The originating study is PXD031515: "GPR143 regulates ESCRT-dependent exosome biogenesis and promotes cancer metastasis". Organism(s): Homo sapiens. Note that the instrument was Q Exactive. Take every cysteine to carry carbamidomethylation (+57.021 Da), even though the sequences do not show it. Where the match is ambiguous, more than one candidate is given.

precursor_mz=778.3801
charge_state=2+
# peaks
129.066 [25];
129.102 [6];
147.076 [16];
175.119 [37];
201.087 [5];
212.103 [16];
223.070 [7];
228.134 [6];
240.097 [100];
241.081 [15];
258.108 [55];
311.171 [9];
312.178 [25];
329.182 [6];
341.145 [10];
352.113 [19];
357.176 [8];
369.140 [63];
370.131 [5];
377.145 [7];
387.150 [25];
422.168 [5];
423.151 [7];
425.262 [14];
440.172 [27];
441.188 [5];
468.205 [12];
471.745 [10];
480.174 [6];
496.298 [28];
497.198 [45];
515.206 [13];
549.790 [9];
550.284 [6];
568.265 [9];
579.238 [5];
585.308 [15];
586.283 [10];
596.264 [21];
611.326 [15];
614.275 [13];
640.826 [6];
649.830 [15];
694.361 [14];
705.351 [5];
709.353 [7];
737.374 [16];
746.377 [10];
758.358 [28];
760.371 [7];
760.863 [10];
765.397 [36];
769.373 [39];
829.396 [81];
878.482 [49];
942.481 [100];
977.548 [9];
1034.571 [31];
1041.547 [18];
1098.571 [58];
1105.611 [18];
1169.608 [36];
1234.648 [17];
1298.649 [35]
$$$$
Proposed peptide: EQEAGVLAM[Oxidation]DALHR
Estimated confidence: 99%
Modifications: oxidation on M9
Molecular formula: C64H106N20O23S
Calculated monoisotopic mass: 1554.7460 Da
Bond coverage: 12 of 13
Source protein: TATA-binding protein-associated factor 172 (BTAF1, O14981)
Protein positions: 1481-1494
Species: Homo sapiens
Observed mass: 1554.746 Da
Residues the ladder does not order: E1-Q2
Explained peaks: {"int(AG)": 129.066, "y(1)": 175.119, "int(EA)": 201.087, "int(AGV)": 228.134, "b(2)-18": 240.097, "b(2)-17": 241.081, "b(2)": 258.108, "y(2)": 312.178, "int(EAGV)": 357.176, "b(3)-18": 369.140, "b(3)": 387.150, "y(3)": 425.262, "b(4)-18": 440.172, "y(8)^2": 471.745, "y(4)": 496.298, "b(5)-18": 497.198, "b(5)": 515.206, "y(10)^2": 549.790, "y(10)^2+i": 550.284, "y(11)^2": 585.308, "a(6)": 586.283, "b(6)-18": 596.264, "y(5)": 611.326, "b(6)": 614.275, "y(12)-18^2": 640.826, "y(12)^2": 649.830, "y(6)-64": 694.361, "y(13)-17^2": 705.351, "b(7)-18": 709.353, "precursor-64^2": 746.377, "y(6)": 758.358, "y(7)-64": 765.397, "precursor-18^2": 769.373, "y(7)": 829.396, "y(8)-64": 878.482, "y(8)": 942.481, "y(9)-64": 977.548, "y(10)-64": 1034.571, "y(9)": 1041.547, "y(10)": 1098.571, "y(11)-64": 1105.611, "y(11)": 1169.608, "y(12)-64": 1234.648, "y(12)": 1298.649}